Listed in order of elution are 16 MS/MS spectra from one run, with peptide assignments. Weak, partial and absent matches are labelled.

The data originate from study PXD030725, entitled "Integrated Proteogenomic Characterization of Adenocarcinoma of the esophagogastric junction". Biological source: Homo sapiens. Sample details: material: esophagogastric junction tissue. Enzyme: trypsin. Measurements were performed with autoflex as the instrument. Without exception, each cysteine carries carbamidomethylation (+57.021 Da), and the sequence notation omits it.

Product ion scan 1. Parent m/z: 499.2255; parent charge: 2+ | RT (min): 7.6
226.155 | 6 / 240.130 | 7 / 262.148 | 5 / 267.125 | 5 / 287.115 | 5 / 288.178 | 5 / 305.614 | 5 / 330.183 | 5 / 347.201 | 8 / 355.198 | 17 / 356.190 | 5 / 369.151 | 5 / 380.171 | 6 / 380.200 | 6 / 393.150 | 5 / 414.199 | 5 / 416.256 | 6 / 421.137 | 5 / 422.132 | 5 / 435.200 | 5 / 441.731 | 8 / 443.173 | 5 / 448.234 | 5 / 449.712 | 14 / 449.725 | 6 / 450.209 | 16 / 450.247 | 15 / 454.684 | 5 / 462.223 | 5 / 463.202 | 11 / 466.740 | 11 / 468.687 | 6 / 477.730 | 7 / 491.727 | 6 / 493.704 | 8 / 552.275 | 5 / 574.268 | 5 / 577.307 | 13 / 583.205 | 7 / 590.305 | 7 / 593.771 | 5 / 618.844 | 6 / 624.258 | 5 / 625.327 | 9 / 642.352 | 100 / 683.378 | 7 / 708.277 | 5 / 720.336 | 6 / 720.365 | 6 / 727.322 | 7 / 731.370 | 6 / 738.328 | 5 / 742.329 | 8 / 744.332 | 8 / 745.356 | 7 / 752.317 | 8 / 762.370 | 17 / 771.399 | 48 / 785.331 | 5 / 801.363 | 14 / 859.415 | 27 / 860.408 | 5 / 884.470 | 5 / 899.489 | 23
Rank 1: none found
Precursor neutral mass: 996.436 Da

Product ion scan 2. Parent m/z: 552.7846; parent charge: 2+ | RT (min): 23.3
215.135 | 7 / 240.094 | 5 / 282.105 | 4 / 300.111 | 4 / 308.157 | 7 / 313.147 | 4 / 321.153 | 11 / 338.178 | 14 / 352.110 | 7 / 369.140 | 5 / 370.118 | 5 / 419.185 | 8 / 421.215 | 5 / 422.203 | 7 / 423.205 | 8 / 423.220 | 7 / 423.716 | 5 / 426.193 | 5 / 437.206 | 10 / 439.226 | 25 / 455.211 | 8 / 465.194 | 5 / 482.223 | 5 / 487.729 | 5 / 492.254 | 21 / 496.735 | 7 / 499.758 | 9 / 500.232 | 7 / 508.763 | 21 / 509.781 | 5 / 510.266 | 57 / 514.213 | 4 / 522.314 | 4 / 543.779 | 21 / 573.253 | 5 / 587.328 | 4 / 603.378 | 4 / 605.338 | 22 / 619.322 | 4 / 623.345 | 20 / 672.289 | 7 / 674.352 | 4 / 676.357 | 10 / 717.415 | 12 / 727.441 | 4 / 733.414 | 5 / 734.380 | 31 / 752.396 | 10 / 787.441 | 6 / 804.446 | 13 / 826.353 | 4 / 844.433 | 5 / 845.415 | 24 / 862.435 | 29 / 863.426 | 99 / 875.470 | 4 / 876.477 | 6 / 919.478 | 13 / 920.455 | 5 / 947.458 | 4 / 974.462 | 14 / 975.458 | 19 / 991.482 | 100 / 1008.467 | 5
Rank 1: unknown
Precursor neutral mass: 1103.555 Da

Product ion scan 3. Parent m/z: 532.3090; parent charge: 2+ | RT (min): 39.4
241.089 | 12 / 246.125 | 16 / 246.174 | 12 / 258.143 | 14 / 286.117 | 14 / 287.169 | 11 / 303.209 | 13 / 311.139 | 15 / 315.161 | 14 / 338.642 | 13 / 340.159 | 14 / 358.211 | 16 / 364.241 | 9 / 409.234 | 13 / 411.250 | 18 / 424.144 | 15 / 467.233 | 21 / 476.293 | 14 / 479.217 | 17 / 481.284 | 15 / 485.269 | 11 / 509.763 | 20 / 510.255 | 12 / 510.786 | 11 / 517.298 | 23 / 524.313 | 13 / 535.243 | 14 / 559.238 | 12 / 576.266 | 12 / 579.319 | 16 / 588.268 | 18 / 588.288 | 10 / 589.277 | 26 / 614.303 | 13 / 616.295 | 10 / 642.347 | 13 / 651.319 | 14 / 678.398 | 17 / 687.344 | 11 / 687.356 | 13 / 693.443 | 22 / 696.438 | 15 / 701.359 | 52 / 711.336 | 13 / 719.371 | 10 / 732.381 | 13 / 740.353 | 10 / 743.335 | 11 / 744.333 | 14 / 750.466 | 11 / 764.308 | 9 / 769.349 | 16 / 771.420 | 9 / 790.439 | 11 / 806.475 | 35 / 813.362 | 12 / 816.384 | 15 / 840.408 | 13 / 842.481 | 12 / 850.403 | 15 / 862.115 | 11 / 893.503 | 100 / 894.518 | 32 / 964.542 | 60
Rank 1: VASGGIIGYVK [0.99]
Calculated monoisotopic mass: 1062.6073 Da | Mass error: -3.7 ppm | Backbone bonds with an ion: 5 of 10 | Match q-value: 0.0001 | Source protein: Transmembrane protein 14C (TMEM14C, Q9P0S9) | Protein's organism: Homo sapiens | Precursor neutral mass: 1062.603 Da | Residues whose order the peaks leave open: G5-I6, I7-K11
Peaks accounted for: 258.14 is b3, 287.17 is a4, 315.16 is b4, 485.27 is b6, 806.48 is y8, 893.50 is y9, 964.54 is y10

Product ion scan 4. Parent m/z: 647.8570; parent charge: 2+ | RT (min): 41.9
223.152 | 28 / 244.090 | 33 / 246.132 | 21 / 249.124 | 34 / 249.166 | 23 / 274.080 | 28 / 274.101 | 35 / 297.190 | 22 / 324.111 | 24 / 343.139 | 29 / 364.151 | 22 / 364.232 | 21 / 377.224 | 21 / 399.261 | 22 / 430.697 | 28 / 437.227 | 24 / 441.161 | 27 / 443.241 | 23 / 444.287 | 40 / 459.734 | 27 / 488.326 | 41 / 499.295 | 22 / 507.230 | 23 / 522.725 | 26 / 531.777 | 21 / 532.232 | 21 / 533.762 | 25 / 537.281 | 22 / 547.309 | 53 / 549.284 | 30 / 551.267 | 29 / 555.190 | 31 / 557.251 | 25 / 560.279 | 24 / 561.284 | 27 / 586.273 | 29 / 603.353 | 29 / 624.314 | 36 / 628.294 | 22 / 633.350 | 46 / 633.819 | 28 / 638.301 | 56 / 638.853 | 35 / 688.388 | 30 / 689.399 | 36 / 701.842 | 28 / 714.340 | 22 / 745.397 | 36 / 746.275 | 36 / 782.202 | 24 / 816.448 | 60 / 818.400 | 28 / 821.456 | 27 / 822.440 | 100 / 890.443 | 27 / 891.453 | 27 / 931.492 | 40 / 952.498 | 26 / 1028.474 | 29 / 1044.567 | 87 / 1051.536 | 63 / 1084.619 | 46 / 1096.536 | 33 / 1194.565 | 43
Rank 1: HLLLGSDN(deam)GVIR [0.65]
Precursor neutral mass: 1293.699 Da
Peaks accounted for: 223.15 is a2, 364.23 is b3, 444.29 is y4, 603.35 is b6-18, 638.85 is parent-18^2, 818.40 is y8, 890.44 is b9-18, 891.45 is b9-18 13C, 931.49 is y9, 1044.57 is y10

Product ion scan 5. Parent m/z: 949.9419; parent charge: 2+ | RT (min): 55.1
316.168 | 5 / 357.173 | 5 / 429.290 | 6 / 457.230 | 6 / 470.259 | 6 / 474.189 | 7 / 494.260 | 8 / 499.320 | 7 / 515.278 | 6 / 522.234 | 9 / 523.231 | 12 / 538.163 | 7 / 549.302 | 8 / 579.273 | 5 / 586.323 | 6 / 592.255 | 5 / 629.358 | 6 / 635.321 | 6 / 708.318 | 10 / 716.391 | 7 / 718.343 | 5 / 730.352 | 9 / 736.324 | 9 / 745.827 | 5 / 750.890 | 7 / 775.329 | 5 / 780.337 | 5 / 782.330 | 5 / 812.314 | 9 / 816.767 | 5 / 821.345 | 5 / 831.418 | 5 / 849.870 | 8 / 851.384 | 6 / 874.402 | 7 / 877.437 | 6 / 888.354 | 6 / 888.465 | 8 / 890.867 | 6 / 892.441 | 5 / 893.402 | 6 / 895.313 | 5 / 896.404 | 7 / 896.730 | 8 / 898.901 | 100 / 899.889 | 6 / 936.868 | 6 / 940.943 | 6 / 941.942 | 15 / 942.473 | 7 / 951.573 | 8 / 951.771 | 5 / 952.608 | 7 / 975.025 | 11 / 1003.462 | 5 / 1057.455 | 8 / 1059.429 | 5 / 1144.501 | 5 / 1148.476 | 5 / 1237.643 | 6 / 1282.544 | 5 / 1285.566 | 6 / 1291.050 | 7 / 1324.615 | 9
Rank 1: LSLDGQN(deam)IYNACCTLR [0.60]
Precursor neutral mass: 1897.869 Da
Peaks accounted for: 780.34 is y6, 849.87 is y14^2, 893.40 is y15^2, 940.94 is parent-18^2, 1057.46 is y8, 1285.57 is y10

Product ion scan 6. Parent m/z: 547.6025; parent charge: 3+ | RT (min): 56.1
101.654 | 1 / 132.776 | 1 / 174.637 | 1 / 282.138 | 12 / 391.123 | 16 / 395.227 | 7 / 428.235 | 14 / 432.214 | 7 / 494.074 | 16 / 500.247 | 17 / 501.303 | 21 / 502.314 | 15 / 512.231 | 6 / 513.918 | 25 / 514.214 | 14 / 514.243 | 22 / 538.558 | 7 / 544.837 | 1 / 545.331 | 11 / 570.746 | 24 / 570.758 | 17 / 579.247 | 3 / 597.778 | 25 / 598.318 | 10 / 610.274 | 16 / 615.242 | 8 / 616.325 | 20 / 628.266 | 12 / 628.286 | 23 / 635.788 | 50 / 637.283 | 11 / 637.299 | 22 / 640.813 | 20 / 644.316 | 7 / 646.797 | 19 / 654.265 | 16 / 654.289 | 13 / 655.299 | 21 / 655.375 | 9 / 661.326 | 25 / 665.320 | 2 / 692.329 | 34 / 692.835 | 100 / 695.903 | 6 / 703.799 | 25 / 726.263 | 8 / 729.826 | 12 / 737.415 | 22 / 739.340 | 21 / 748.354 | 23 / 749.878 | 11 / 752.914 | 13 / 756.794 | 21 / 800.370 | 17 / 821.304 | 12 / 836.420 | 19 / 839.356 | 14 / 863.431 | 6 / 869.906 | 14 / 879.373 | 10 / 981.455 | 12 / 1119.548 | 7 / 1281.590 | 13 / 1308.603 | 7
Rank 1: GSLLIDSSTIDPAVSK, carrying a calcium ion in place of two protons (+37.947 Da) at an undetermined site [0.40]
Precursor neutral mass: 1639.786 Da
Peaks accounted for: 501.30 is y5, 570.75 is y11-17^2, 579.25 is y11^2, 598.32 is y6-18, 616.33 is y6, 635.79 is y12^2, 637.28 is b6, 692.33 is y13^2, 1308.60 is b13

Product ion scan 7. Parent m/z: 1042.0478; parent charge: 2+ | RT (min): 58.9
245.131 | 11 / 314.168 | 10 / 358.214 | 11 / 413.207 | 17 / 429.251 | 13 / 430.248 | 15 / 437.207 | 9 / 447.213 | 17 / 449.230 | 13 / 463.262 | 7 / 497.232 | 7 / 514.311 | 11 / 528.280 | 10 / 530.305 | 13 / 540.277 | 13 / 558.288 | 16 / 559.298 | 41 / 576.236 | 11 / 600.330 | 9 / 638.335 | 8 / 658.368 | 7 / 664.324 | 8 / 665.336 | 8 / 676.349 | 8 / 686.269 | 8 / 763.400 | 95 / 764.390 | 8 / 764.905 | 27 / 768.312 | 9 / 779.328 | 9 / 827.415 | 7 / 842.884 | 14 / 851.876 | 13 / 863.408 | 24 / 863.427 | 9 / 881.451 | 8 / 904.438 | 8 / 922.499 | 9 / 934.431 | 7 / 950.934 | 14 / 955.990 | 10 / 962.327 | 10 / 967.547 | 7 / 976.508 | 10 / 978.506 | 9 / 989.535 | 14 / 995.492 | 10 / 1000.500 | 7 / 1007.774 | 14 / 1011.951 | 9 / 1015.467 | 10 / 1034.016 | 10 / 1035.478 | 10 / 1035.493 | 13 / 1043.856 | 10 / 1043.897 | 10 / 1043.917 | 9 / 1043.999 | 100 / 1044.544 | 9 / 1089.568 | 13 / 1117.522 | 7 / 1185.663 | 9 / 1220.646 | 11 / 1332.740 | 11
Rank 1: LMLAEPPQNLIAQSQSGTGK [0.90]
Calculated monoisotopic mass: 2082.0779 Da | Mass error: +1.5 ppm | Backbone bonds with an ion: 8 of 19 | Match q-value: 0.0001 | Source protein: ATP-dependent RNA helicase DDX19B (DDX19B, Q9UMR2) | Protein's organism: Homo sapiens | Precursor neutral mass: 2082.081 Da | Residues whose order the peaks leave open: L1-M2, P6-L10, A12-Q13, S14-Q15, S16-K20
Peaks accounted for: 245.13 is b2, 314.17 is int. LAE, 358.21 is b3, 429.25 is b4, 449.23 is y5, 540.28 is b5-18, 558.29 is b5, 664.32 is y7, 763.40 is y15^2, 863.43 is y9, 976.51 is y10, 1089.57 is b10-18

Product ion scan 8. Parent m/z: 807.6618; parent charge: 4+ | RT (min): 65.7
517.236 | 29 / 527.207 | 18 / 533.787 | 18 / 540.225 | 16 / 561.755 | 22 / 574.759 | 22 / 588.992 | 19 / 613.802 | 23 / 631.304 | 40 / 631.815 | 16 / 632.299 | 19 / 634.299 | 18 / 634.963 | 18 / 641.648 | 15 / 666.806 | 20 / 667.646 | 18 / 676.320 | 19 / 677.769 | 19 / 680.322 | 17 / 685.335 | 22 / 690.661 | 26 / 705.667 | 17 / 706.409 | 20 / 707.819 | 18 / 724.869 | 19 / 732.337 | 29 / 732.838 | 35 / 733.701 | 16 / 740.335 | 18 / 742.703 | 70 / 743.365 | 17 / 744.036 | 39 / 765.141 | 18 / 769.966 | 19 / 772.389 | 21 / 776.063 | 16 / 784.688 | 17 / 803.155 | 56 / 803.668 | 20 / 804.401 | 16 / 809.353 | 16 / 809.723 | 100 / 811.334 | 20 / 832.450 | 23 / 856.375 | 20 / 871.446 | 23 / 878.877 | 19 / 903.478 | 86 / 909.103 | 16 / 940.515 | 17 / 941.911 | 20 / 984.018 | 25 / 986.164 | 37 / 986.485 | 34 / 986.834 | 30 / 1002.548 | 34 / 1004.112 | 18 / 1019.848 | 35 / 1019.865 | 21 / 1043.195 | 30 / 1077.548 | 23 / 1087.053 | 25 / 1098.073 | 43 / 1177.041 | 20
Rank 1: T(-h2o)AVIDHHNYDISDLGQHTLIVADTENLLK [0.15] or TAVID(-h2o)HHNYDISDLGQHTLIVADTENLLK [0.15] or TAVIDHHNYD(-h2o)ISDLGQHTLIVADTENLLK [0.05]
Localization is not certain.
Precursor neutral mass: 3226.618 Da
Peaks accounted for (first sequence): 517.24 is b9^2, 574.76 is b10^2, 588.99 is y16^3, 631.30 is b11^2, 732.34 is b13^2, 732.84 is b13^2 13C, 742.70 is b20^3, 803.16 is parent-18^4, 832.45 is y7, 871.45 is b24^3, 903.48 is y8, 940.52 is y17^2, 984.02 is y18^2, 1002.55 is y9, 1098.07 is y20^2

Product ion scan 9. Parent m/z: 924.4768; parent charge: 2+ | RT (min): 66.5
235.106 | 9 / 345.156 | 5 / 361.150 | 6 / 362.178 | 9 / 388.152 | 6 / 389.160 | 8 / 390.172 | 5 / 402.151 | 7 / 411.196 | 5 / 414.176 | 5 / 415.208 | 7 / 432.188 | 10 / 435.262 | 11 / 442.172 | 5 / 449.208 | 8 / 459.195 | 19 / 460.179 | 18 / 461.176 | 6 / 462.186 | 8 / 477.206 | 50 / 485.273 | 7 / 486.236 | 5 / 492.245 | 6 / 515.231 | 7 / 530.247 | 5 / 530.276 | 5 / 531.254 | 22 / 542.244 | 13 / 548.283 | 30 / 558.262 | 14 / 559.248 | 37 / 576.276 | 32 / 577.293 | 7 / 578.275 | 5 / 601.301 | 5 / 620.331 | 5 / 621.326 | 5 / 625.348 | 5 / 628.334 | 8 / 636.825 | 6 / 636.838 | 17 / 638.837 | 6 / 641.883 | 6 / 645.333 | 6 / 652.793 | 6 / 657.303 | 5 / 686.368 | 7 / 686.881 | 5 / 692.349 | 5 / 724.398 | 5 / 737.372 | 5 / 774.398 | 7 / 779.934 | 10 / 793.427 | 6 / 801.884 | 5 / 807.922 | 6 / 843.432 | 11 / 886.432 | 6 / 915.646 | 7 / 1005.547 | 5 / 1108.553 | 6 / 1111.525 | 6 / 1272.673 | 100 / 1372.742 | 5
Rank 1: SFGNAVPGLTFHWSVTK [0.80]
Precursor neutral mass: 1846.939 Da
Peaks accounted for: 235.11 is b2, 388.15 is b4-18, 459.20 is b5-18, 460.18 is b5-17, 477.21 is b5, 548.28 is a6, 558.26 is b6-18, 559.25 is b6-17, 576.28 is b6, 620.33 is y5, 628.33 is y11-17^2, 636.84 is y11^2, 686.37 is y12^2, 843.43 is b9, 1272.67 is y11

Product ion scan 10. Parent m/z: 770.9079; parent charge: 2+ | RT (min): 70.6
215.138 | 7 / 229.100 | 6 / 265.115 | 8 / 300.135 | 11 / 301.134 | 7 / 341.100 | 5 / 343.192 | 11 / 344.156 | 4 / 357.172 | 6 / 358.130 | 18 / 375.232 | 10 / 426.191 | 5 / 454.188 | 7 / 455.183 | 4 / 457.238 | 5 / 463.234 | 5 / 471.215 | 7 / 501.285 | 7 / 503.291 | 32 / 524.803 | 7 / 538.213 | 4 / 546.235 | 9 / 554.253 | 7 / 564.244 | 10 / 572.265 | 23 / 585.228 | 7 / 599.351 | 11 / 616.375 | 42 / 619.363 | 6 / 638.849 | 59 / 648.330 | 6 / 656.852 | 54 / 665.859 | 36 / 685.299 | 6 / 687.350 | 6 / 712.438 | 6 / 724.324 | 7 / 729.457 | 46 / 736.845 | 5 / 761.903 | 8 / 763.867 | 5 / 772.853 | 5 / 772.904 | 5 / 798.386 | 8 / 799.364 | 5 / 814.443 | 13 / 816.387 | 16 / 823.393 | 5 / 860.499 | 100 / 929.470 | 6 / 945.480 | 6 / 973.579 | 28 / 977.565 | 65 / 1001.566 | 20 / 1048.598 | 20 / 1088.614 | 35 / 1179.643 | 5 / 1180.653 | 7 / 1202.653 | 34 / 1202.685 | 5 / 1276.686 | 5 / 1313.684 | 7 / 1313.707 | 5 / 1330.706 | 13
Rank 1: YTPMAPGSYLISIK [0.75]
Precursor neutral mass: 1539.801 Da
Peaks accounted for: 265.12 is b2, 300.14 is int. PMA, 344.16 is b3-18, 524.80 is y10^2, 546.24 is b5-18, 564.24 is b5, 638.85 is y12^2, 761.90 is parent-18^2, 977.57 is y9, 1048.60 is y10, 1179.64 is y11, 1180.65 is y11 13C, 1276.69 is y12

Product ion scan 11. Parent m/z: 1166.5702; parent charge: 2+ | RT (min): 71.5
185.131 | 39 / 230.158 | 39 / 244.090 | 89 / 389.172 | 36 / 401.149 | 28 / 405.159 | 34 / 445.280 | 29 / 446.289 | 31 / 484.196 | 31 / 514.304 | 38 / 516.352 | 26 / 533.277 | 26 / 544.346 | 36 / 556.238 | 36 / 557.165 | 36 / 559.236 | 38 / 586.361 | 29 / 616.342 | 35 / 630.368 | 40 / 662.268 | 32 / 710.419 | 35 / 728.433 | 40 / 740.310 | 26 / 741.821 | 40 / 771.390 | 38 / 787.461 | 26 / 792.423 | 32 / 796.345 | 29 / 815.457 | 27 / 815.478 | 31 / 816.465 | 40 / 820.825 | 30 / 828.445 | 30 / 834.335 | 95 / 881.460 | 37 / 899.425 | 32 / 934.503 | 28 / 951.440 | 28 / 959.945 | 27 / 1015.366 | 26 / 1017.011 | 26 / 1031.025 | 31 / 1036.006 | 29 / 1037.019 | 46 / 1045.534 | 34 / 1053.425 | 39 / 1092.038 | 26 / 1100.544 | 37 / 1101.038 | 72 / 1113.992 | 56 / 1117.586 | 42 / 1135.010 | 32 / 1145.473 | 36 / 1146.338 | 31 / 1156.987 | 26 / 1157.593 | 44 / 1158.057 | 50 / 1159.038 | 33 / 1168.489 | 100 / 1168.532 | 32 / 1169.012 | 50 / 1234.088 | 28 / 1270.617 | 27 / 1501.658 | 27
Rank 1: ALVFLTTSPQGHFVGSDWQQN [0.75]
Precursor neutral mass: 2331.126 Da
Peaks accounted for: 185.13 is b2, 244.09 is y2-17, 389.17 is y3, 516.35 is a5, 544.35 is b5, 728.43 is b7-18, 741.82 is y13-17^2, 815.46 is b8-18, 834.34 is y7, 951.44 is y17^2, 1092.04 is b20-17^2, 1100.54 is b20^2, 1101.04 is b20^2 13C, 1158.06 is parent-17^2

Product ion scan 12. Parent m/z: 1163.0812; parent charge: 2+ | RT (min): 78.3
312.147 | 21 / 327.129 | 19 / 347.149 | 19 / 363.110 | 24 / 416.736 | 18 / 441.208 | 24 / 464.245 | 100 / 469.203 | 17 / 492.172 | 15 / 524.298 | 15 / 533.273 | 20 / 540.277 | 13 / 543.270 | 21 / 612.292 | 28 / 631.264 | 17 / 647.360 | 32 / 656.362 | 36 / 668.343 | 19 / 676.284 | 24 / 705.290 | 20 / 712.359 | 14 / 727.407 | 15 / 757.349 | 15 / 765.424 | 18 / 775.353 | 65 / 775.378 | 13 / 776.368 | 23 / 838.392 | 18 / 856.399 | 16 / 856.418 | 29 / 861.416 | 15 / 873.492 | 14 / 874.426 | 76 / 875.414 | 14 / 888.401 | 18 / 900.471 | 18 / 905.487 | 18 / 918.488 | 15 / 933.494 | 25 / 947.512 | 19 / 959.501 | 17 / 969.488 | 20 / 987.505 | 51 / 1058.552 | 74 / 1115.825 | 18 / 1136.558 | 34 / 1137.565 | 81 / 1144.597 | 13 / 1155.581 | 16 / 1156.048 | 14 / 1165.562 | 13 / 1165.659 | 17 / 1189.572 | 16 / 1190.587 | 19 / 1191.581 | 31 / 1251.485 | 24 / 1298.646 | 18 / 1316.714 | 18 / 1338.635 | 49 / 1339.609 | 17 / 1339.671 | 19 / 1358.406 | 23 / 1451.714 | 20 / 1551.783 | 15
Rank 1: W(diox)LDTQVVLAMPYDTPVPGYK [0.35]
Precursor neutral mass: 2324.148 Da
Peaks accounted for: 464.25 is y4, 676.28 is b5, 757.35 is b6-18, 775.35 is b6, 856.42 is b7-18, 874.43 is b7, 969.49 is b8-18, 987.51 is b8, 1058.55 is b9, 1136.56 is y10, 1189.57 is b10, 1338.64 is y12, 1451.71 is y13

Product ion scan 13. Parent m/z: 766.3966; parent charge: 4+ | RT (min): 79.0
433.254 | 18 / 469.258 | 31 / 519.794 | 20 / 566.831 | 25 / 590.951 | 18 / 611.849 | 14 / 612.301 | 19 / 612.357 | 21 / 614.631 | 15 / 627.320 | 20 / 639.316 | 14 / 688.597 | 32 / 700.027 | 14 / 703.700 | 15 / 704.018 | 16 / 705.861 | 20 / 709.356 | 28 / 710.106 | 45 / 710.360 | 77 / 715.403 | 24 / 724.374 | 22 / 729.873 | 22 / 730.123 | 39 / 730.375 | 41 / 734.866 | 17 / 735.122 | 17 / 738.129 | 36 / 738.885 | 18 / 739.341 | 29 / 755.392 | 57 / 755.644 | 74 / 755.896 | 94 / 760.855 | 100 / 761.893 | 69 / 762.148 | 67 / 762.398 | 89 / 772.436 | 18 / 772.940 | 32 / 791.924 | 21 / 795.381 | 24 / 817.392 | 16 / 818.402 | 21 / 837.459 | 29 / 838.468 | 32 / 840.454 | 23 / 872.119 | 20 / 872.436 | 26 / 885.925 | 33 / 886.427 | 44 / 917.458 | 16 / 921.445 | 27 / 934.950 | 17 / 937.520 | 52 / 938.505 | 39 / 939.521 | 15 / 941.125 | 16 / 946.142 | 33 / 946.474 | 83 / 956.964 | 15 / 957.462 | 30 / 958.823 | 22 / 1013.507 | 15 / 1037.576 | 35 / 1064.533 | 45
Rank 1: LLSHCLLVTLAAHLPAEFTPAVHASLDK plus a calcium ion in place of two protons (+37.947 Da), site not determined [0.40]
Precursor neutral mass: 3061.557 Da
Peaks accounted for: 433.25 is b4-18, 469.26 is y9^2, 566.83 is b10-18^2, 590.95 is y16^3, 614.63 is y17^3, 709.36 is b19^3, 715.40 is b13^2, 724.37 is b6, 738.13 is y27^4, 760.86 is y14^2, 761.89 is parent-18^4, 762.15 is parent-17^4, 762.40 is parent-17^4 13C, 817.39 is y15^2, 837.46 is b7, 840.45 is y8, 885.93 is y16^2, 886.43 is y16^2 13C, 921.45 is y17^2, 937.52 is y9, 946.14 is y26^3, 946.47 is y26^3 13C, 956.96 is y18^2, 957.46 is y18^2 13C, 1013.51 is y19^2, 1037.58 is b9

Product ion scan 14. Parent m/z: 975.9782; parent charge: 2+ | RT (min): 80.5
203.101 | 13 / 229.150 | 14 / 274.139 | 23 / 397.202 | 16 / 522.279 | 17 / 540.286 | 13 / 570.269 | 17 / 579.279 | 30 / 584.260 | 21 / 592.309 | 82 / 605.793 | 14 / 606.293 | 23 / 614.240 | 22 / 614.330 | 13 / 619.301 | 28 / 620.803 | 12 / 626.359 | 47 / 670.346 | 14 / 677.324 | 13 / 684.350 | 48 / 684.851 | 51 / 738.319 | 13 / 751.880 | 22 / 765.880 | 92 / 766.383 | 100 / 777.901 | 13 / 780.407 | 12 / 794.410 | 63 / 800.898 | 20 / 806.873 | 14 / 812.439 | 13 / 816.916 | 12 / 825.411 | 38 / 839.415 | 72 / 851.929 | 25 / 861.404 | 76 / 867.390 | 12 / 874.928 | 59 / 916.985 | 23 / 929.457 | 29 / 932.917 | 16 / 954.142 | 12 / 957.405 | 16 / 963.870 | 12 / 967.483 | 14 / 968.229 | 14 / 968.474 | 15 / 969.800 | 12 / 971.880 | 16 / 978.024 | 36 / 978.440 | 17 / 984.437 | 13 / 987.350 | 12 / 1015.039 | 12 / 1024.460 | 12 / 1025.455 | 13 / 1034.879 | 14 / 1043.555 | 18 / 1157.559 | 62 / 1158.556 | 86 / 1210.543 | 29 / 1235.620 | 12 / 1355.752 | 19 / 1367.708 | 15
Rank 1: RLENIWDETPLYFAPS [0.80]
Precursor neutral mass: 1949.942 Da
Peaks accounted for: 203.10 is y2, 274.14 is y3, 570.27 is b9-18^2, 579.28 is b9^2, 584.26 is y5, 592.31 is int. PLYFA, 619.30 is b10-17^2, 626.36 is b5, 684.35 is b11^2, 684.85 is b11^2 13C, 765.88 is b12^2, 766.38 is b12^2 13C, 794.41 is y7, 812.44 is b6, 839.42 is b13^2, 874.93 is b14^2, 1157.56 is b9, 1158.56 is b9 13C, 1367.71 is b11

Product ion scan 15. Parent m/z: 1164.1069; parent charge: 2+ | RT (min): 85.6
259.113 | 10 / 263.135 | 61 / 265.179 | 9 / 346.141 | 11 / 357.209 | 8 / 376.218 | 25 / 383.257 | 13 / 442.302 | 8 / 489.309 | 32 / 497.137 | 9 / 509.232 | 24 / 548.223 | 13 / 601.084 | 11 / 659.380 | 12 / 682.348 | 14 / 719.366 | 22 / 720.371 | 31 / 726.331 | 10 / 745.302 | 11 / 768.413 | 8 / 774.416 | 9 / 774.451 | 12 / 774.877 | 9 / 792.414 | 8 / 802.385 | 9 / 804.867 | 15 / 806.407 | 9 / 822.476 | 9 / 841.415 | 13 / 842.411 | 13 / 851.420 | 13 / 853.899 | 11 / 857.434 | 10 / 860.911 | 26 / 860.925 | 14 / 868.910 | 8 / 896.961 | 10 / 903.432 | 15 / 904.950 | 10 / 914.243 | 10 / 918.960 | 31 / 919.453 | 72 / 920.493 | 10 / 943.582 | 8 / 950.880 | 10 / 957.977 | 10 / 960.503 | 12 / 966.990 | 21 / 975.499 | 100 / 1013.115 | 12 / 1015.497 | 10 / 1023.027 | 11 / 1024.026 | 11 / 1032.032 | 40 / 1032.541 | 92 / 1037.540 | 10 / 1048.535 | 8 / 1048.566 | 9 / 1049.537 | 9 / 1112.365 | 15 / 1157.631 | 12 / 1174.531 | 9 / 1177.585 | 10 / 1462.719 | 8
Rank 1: YVMERKN(deam)ILEESLCELVAK at M+2 [0.35] or YVMERKNILEESLCELVAK at M+3 [0.20]
Deamidation and a 13C precursor both add about 1 Da.
Precursor neutral mass: 2326.199 Da (M+2 peak)
Peaks accounted for (first sequence): 263.14 is b2, 719.37 is y6, 720.37 is y6 13C, 957.98 is y16-17^2, 1023.03 is y17-18^2, 1032.03 is y17^2, 1032.54 is y17^2 13C, 1048.54 is y9, 1049.54 is y9 13C, 1177.59 is y10

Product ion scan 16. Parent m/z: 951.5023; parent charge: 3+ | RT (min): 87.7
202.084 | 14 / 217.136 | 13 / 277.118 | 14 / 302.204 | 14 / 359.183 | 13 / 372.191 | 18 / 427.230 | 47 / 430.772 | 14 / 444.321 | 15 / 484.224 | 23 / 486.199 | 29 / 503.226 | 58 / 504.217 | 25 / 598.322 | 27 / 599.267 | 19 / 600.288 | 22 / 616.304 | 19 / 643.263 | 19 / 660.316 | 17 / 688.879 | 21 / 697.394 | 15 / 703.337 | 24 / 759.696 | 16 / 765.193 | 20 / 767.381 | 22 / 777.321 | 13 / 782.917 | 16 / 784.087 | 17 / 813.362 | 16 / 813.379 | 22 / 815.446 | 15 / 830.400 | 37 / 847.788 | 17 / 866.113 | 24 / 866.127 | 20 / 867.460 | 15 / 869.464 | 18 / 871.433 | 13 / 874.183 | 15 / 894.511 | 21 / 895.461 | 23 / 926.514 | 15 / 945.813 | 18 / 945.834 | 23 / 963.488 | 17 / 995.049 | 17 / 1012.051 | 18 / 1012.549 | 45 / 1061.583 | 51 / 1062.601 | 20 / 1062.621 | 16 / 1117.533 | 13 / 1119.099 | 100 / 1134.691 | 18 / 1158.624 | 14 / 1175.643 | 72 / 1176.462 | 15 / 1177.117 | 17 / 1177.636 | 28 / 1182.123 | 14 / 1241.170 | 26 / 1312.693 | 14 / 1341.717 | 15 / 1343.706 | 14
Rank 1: GISNMLDVN(deam)GLFTLSHITQLVLSHNK [0.85]
Calculated monoisotopic mass: 2851.4902 Da | Mass error: -1.8 ppm | Backbone bonds with an ion: 9 of 25 | Source protein: Ras suppressor protein 1 (RSU1, Q15404) | Protein's organism: Homo sapiens | Precursor neutral mass: 2851.485 Da | Residues whose order the peaks leave open: G1-I2, S3-N4, N9-L14, S15-L20, L22-K26
Peaks accounted for: 372.19 is b4, 486.20 is b5-17, 503.23 is b5, 598.32 is y5, 616.30 is b6, 688.88 is y12^2, 697.39 is y6, 813.38 is b8-17, 830.40 is b8, 945.83 is parent-17^3, 1012.05 is y18^2, 1061.58 is y19^2, 1119.10 is y20^2, 1175.64 is y21^2, 1241.17 is y22^2, 1341.72 is y24^2